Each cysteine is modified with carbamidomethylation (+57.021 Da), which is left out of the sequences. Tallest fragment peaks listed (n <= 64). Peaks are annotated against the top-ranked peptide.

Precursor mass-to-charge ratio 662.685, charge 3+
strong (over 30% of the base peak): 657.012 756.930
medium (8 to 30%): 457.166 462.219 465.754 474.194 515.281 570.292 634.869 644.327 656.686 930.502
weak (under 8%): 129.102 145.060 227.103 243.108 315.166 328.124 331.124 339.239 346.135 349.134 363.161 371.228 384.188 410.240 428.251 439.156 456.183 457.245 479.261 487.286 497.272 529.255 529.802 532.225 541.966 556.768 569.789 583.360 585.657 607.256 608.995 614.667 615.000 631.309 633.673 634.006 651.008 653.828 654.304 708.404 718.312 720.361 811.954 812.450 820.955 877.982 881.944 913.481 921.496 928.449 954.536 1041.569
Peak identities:
720.361 → y6
930.502 → y8
465.754 → y8^2
529.802 → y9^2
634.869 → y11^2
708.404 → y12^2
756.930 → y13^2
820.955 → y14^2
877.982 → y15^2
585.657 → y15^3
921.496 → y16^2
614.667 → y16^3
633.673 → y17^3
145.060 → b2
346.135 → b4
474.194 → b5
718.312 → b7
928.449 → b9
913.481 → y8-17
457.245 → y8-17^2
1041.569 → y9-17
811.954 → y14-18^2
812.450 → y14-17^2
328.124 → b4-18
456.183 → b5-18
457.166 → b5-17
656.686 → parent-18^3
657.012 → parent-17^3
243.108 → int(NQ)
339.239 → int(PIK)
583.360 → int(PFPIK)
615.000 → y16^3 isotope
634.006 → y17^3 isotope
Possible identities:
* SGSNQPFPIKPLSESKNR, 99%
Modifications: none
Formula: C86H140N26O28
Bond coverage: 10 of 17

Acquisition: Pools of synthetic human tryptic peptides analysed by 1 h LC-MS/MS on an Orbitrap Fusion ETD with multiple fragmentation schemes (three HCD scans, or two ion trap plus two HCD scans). Sample details: run type: standard. Tandem mass spectra were obtained by HCD. These are synthetic peptides, not a digest.